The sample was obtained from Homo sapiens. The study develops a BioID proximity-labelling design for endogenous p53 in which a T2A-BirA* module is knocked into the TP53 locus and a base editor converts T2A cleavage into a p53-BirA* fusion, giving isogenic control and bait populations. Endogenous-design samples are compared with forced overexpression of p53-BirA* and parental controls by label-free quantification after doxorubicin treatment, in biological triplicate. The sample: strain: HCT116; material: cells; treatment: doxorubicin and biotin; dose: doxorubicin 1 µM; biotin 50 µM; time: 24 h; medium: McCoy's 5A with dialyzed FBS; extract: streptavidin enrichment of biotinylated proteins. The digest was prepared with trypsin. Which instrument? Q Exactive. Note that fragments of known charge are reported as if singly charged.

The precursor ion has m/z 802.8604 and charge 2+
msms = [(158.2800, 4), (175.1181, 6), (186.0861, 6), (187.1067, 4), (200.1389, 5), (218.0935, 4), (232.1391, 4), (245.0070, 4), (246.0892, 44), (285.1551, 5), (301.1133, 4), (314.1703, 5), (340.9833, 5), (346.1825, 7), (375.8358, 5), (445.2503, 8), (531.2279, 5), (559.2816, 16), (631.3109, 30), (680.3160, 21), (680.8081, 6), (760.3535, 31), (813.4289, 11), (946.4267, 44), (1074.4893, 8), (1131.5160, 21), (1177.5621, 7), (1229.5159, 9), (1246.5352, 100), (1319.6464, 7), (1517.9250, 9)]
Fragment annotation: 175.1181 [y1] | 232.1391 [y2] | 346.1825 [y3] | 445.2503 [y4] | 631.3109 [y6] | 760.3535 [y7] | 946.4267 [y8] | 1074.4893 [y9] | 1131.5160 [y10] | 1246.5352 [y11] | 680.3160 [y12²⁺] | 246.0892 [b2] | 531.2279 [b5] | 1229.5159 [y11-NH3] | 218.0935 [a2] | 186.0861 [int. GQ] | 301.1133 [int. N(+0.98)GQ]
Peptide call: MNIN(+0.98)GQWEGEVNGR (confidence 99%)
Mods: deamidation on N4; Molecular formula: C66H101N21O24S; Mass error: +0.8 ppm; Bonds covered: 11 of 13; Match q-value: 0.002; Measured neutral mass: 1603.706 Da; Order not fixed by the main ion series: M1-N2, G9-E10